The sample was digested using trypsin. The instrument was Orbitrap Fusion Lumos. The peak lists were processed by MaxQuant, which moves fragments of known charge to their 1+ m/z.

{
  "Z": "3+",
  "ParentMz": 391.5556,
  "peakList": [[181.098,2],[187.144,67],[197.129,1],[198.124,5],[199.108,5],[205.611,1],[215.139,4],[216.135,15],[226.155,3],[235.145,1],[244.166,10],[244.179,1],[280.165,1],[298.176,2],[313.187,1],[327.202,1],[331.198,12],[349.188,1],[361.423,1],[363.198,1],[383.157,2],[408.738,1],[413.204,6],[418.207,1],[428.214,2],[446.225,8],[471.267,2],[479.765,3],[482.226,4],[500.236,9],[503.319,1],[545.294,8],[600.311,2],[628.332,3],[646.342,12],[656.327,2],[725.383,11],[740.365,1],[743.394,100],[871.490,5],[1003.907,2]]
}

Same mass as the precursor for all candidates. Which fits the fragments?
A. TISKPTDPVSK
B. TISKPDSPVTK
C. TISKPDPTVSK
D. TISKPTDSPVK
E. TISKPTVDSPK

E, i.e. TISKPTVDSPK.

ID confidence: secure, 99%
Fragment assignments: 181.098 is internal PT-H2O; 187.144 is a2; 197.129 is b2-H2O; 198.124 is internal SK-H2O; 199.108 is internal PT; 215.139 is b2; 216.135 is internal SK; 226.155 is y2-H2O; 244.166 is y2; 280.165 is internal PTV-H2O; 298.176 is internal PTV; 313.187 is y3-H2O; 327.202 is internal KPT; 331.198 is y3; 363.198 is y7-H2O(2+); 413.204 is internal PTVD; 428.214 is y4-H2O; 446.225 is y4; 479.765 is y9(2+); 500.236 is internal PTVDS; 545.294 is y5; 628.332 is y6-H2O; 646.342 is y6; 725.383 is y7-H2O; 743.394 is y7; 871.490 is y8